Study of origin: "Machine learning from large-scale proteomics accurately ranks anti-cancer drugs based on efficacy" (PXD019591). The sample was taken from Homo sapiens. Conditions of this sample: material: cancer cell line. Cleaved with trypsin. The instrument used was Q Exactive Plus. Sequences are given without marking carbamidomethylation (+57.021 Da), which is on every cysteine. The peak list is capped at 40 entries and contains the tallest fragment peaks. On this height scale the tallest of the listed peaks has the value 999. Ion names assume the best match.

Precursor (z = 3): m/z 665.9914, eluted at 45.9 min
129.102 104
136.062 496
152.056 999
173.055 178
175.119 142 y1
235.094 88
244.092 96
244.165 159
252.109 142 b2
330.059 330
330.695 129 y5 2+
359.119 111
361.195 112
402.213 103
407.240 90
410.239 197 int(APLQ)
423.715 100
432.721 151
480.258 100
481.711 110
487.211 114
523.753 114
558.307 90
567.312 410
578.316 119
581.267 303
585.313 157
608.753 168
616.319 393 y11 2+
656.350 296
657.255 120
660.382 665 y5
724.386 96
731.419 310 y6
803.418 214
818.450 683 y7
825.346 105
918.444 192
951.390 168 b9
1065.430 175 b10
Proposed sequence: NHLGNNDGENLSAPLQFR
Confidence in the match: 90%
Precursor error: -1.7 ppm
Cleavages seen: 8 of 17
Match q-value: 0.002
Neutral mass: 1994.952 Da